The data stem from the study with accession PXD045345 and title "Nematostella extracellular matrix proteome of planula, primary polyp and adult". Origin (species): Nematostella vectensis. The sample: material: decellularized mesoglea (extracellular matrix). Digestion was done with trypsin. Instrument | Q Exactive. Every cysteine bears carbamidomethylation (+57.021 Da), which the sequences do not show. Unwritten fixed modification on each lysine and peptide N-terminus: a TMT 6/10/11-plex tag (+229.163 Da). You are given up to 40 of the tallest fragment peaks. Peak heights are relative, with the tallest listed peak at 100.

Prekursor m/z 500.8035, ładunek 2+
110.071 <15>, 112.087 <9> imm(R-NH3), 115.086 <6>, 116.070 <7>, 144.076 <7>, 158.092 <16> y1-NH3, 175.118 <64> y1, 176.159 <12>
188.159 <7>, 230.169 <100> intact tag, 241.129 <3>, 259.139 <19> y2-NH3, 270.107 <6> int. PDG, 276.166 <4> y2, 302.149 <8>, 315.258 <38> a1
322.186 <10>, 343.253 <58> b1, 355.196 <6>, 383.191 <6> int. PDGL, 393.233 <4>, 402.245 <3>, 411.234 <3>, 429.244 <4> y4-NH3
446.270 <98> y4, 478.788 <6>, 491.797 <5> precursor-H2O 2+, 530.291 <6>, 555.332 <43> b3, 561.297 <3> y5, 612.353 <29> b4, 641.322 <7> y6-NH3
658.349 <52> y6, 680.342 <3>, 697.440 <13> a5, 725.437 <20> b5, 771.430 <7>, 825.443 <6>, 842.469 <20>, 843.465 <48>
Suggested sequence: LPDGLTR (99%)
PTMs: only the fixed ones
Elemental formula: C41[13C]4H78N11[15N]O13
Calculated mass: 999.5916 Da
Precursor error: +0.9 ppm
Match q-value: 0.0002